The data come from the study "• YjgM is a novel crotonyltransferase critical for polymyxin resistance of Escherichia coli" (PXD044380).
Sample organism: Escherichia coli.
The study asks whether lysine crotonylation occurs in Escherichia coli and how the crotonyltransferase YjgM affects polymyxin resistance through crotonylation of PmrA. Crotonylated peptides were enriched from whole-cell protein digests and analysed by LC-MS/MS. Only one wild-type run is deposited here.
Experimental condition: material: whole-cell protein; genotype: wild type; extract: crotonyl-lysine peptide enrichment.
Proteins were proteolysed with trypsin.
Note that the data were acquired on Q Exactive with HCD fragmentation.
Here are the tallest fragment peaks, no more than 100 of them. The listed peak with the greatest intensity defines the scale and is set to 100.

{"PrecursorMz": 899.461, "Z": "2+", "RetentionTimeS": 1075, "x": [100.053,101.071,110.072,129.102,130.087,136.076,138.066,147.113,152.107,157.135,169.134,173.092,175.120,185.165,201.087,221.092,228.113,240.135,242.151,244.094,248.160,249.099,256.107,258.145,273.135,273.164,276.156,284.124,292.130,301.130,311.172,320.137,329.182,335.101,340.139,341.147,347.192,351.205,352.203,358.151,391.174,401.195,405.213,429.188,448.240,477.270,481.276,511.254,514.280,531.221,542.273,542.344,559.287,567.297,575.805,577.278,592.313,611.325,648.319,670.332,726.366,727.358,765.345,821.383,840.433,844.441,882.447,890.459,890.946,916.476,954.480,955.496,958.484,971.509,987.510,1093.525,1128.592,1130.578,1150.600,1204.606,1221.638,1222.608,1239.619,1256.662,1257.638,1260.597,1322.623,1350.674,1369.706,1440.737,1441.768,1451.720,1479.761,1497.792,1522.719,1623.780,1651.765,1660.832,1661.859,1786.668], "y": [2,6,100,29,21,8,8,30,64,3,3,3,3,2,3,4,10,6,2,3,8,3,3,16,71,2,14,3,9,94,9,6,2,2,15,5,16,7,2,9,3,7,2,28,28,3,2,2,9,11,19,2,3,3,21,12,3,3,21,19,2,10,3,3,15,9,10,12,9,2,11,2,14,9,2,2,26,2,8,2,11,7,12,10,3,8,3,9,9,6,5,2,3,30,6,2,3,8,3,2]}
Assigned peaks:
* 147.113 = y1 +K
* 276.156 = y2 +E
* 347.192 = y3 +A
* 448.240 = y4 +T
* 577.278 = y5 +E
* 648.319 = y6 +A
* 844.441 = y7 +K(cr)
* 958.484 = y8 +N
* 1128.592 = y10 +GL
* 1497.792 = y14
* 301.130 = b2 +HY
* 358.151 = b3 +G
* 429.188 = b4 +A
* 542.273 = b5 +L
* 670.332 = b6 +Q
* 727.358 = b7 +G
* 840.433 = b8 +L
* 954.480 = b9 +N
* 1150.600 = b10 +K(cr)
* 575.805 = b10++
* 1221.638 = b11 +A
* 611.325 = b11++
* 1350.674 = b12 +E
* 1451.720 = b13 +T
* 726.366 = b13++
* 129.102 = y1-H2O
* 130.087 = y1-NH3
* 258.145 = y2-H2O
* 329.182 = y3-H2O
* 1239.619 = y11-NH3
* 340.139 = b3-H2O
* 567.297 = b10-NH3++
* 1204.606 = b11-NH3
* 273.135 = a2
* 401.195 = a4
* 514.280 = a5
* 890.459 = parent-H2O++
* 890.946 = parent-NH3++
* 173.092 = internal-TA
* 201.087 = internal-AE
* 221.092 = internal-YG
* 242.151 = internal-LQ
* 292.130 = internal-YGA
* 311.172 = internal-NK(cr)
* 405.213 = internal-YGAL
* 481.276 = internal-GLNK(cr)
* 511.254 = internal-NK(cr)AE
* 101.071 = imm(Q)
* 110.072 = imm(H)
* 136.076 = imm(Y)
Sequence: HYGALQGLNK(cr)AETAEK
Conf.: secure
Source protein: 2,3-bisphosphoglycerate-dependent phosphoglycerate mutase (gpmA, P62709) | Measured neutral mass: 1796.907 Da | Stretches of unproven order: H1-Y2